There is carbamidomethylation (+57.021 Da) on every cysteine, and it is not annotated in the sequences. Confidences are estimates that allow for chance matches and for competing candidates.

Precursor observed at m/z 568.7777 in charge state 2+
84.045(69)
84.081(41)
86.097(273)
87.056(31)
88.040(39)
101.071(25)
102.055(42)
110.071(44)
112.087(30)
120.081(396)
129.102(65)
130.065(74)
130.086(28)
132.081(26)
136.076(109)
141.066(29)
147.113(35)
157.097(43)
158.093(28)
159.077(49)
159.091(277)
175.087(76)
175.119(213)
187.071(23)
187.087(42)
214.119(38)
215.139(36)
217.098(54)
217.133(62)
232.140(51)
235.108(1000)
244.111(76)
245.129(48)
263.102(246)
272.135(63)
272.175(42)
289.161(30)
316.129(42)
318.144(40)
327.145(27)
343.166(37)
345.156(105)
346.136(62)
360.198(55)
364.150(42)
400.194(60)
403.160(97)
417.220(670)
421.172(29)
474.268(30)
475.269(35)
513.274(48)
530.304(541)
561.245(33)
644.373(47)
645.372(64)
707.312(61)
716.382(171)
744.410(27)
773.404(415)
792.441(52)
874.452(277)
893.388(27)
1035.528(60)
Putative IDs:
* DFTGWIGANR (99%)
Formula: C51H73N15O15
Calculated monoisotopic mass: 1135.5411 Da
Matched intensity: 76%
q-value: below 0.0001
Measured neutral mass: 1135.541 Da
Order taken from the database: D1-F2
Peaks accounted for: 86.097 (immonium L/I) | 87.056 (immonium N) | 88.040 (a1) | 112.087 (immonium R-NH3) | 120.081 (immonium F) | 141.066 (TG-H2O internal) | 158.093 (y1-NH3) | 159.077 (TG internal) | 159.091 (immonium W) | 175.119 (y1) | 235.108 (a2) | 263.102 (b2) | 272.135 (y2-NH3) | 289.161 (y2) | 327.145 (TGW-H2O internal) | 345.156 (TGW internal) | 346.136 (b3-H2O) | 360.198 (y3) | 364.150 (b3) | 400.194 (y4-NH3) | 403.160 (b4-H2O) | 417.220 (y4) | 421.172 (b4) | 513.274 (y5-NH3) | 530.304 (y5) | 716.382 (y6) | 773.404 (y7) | 874.452 (y8)

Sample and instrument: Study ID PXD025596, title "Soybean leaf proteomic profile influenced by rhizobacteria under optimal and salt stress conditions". Sample species: Glycine max. Experimental condition: material: leaf; setting: growth chamber, vermiculite; time: 28 days after planting. The protease here was trypsin. The data come from Q Exactive HF.